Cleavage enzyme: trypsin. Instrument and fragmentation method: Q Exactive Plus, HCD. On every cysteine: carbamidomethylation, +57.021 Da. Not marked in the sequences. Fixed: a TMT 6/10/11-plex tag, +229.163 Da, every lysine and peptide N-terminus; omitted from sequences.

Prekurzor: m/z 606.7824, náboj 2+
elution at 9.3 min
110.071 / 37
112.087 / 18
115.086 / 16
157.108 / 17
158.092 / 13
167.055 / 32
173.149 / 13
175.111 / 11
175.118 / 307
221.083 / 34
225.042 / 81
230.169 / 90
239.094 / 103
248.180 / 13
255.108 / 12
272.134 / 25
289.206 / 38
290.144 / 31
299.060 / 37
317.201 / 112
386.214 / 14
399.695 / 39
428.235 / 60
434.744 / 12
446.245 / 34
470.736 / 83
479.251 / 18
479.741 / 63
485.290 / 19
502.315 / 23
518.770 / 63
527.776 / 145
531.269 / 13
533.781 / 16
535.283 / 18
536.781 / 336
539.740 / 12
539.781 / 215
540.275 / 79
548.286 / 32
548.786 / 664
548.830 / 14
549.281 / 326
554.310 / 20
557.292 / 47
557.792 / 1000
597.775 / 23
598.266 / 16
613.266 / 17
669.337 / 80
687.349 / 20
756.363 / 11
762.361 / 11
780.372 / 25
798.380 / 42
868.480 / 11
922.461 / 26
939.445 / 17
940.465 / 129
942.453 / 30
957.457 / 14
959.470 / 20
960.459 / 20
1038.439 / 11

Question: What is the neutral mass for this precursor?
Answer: The m/z less the proton mass (1.00728), all multiplied by 2, is 1211.550 Da.

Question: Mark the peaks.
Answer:
112.087,immonium R-NH3
157.108,y1-H2O
158.092,y1-NH3
175.118,y1
230.169,tag ion
272.134,y2-H2O
289.206,a1
290.144,y2
317.201,b1
399.695,y7-H3PO4++
428.235,y3-H2O
446.245,y3
470.736,b7-H3PO4++
485.290,b3
554.310,b4-H3PO4
557.792,prec-H3PO4++
597.775,prec-H2O++
598.266,prec-NH3++
669.337,b5-H3PO4
798.380,y7-H3PO4
940.465,b7-H3PO4
1038.439,b7

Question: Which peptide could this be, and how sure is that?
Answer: SPAS[Phospho]DRDR (0.99)

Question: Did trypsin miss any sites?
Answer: Missed after R6; count 1.

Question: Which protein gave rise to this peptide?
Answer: Terminal uridylyltransferase 7 (tut7, A0AC58JMP8), residues 1147 to 1154.

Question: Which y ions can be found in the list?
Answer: y1, y2 and y3.

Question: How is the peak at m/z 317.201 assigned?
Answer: The peak at m/z 317.201 comes from b1, that is, the first residue (S), charge 1+.